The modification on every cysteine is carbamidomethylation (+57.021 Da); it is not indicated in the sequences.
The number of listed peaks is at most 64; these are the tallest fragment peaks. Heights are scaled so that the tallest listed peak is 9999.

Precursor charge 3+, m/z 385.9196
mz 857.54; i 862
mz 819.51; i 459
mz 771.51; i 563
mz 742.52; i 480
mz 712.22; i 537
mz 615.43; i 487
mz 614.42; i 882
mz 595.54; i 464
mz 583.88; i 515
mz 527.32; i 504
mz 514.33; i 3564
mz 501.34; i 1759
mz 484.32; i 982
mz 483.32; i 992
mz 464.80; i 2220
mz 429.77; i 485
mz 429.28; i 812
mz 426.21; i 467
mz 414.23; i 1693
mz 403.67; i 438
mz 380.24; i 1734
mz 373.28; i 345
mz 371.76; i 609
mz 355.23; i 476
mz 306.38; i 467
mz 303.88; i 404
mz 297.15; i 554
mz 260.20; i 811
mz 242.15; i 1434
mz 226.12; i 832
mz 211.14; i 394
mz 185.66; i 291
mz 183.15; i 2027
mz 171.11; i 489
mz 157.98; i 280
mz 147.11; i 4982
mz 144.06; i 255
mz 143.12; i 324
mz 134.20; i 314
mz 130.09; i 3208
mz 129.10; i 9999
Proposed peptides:
  KVADKIQLIK: 0.99
Mods: none; Formula: C53H98N14O14; Theoretical neutral mass: 1154.7387 Da; Precursor mass error: -1.5 ppm; Species: Homo sapiens; Residues the ladder does not order: none
Explained peaks:
mz,ion
129.10,y1-H2O
130.09,y1-NH3
143.12,internal-VA-CO
147.11,y1
171.11,internal-VA
211.14,b2-NH3
242.15,internal-IQ
260.20,y2
355.23,internal-IQL
371.76,y6²⁺
373.28,y3
380.24,precursor-NH3³⁺
414.23,b4
429.28,y7²⁺
464.80,y8²⁺
484.32,y4-NH3
501.34,y4
514.33,y9²⁺
614.42,y5
742.52,y6
857.54,y7

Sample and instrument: The sample under study is from Homo sapiens. For these spectra the fragmentation method was HCD.